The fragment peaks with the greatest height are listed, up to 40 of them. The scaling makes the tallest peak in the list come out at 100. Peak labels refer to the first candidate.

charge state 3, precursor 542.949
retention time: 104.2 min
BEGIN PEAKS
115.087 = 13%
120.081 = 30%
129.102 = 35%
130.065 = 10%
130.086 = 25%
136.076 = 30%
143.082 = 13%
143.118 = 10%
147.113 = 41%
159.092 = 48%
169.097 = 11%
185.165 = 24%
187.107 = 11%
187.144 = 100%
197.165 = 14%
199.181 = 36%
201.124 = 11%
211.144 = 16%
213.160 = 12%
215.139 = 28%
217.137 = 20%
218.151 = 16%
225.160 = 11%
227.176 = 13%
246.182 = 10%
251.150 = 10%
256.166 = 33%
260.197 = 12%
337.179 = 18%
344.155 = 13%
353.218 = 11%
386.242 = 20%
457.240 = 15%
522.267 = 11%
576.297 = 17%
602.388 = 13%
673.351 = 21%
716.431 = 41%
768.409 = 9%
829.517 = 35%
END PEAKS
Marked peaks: imm(F) 120.081 | y1-H2O 129.102 | y1-NH3 130.086 | y1 147.113 | imm(W) 159.092 | y6 2+ 337.179 | y5 576.297 | y6 673.351 | b7 768.409
Possible identities: {"FVHGLVDWPAEQTK": 0.90}
PTMs: none; Chemical formula: C76H111N19O21; Monoisotopic mass: 1625.8202 Da; Explained intensity: 28%; Protein match: PolyA-specific ribonuclease subunit panl-2 (panl-2, P53015); Residues: 736-749; Stretches of unproven order: F1-D7, A10-T13
Probably co-isolated: AAIINSAALLK [z=2] - b2 143.082 | b3 256.166 | y2 260.197 | y6 602.388 | y7 716.431 | y8 829.517

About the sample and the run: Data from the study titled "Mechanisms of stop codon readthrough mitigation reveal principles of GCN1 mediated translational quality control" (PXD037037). Species listed for the study: Caenorhabditis elegans and Homo sapiens. Cleavage enzyme: trypsin. Instrument: Q Exactive HF (fragmentation by HCD).